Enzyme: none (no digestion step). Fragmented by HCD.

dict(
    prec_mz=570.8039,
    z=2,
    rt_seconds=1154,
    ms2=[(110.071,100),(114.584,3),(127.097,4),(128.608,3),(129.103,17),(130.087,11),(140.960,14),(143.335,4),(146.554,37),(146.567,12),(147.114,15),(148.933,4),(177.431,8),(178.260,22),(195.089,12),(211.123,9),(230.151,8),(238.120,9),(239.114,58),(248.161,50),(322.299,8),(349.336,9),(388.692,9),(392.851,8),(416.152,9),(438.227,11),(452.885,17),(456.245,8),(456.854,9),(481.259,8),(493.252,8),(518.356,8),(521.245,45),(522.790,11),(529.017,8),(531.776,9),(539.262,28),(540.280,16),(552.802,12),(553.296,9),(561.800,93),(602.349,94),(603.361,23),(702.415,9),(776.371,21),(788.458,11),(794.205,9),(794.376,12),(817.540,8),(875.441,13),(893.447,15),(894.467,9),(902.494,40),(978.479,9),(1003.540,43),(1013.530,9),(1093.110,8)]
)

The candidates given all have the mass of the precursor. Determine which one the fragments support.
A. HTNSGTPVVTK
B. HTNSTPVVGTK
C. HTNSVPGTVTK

Select C (HTNSVPGTVTK). b and y ions matched: 8 for A, 7 for B and 10 for C.

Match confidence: 99%
Peaks accounted for: imm. H (110.071), y(1)-H2O (129.103), y(1)-NH3 (130.087), y(1) (147.114), a(2) (211.123), y(2)-H2O (230.151), b(2) (239.114), y(2) (248.161), b(8)-H2O 2+ (388.692), b(9)-H2O 2+ (438.227), int(PGTVT) (456.245), b(5)-H2O (521.245), b(5) (539.262), precursor-H2O 2+ (561.800), y(6) (602.349), b(8)-H2O (776.371), y(8) (788.458), b(8) (794.376), b(9)-H2O (875.441), b(9) (893.447), y(9) (902.494), y(10) (1003.540)